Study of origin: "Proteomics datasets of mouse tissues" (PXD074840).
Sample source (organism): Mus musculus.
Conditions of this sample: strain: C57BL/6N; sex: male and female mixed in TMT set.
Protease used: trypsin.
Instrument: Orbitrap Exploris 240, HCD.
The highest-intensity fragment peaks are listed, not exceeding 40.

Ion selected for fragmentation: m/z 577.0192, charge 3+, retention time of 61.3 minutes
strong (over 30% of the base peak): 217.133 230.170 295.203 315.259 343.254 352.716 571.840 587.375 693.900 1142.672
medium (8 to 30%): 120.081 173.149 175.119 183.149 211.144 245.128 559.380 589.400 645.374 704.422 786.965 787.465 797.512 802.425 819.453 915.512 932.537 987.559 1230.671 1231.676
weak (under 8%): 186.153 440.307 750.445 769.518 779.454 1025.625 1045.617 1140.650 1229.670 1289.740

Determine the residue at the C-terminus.
That is arginine (R).

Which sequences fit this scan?
- (tmt)-LPFPIIDDK(tmt)GR (prob. 99%)

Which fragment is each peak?
F immonium 120.081, y1 175.119, int PI-CO 183.149, int PI 211.144, int PF-CO 217.133, cleaved tag 230.170, int PF 245.128, y3++ 295.203, a1 315.259, b1 343.254, y4++ 352.716, b2 440.307, a3 559.380, y8++ 571.840, b3 587.375, y3 589.400, y9++ 645.374, y10++ 693.900, y4 704.422, a5 769.518, b5 797.512, y5-NH3 802.425, y5 819.453, y6-NH3 915.512, y6 932.537, b7 1025.625, y7 1045.617, b8 1140.650, y8 1142.672, y9 1289.740

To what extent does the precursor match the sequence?
We calculate m/z 577.0186, so the error is +1.0 ppm.

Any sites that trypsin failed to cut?
1, C-terminal to K9.

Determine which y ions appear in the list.
y1, y3, y4, y5, y6, y7, y8, y9 and y10.

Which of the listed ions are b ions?
b1, b2, b3, b5, b7 and b8.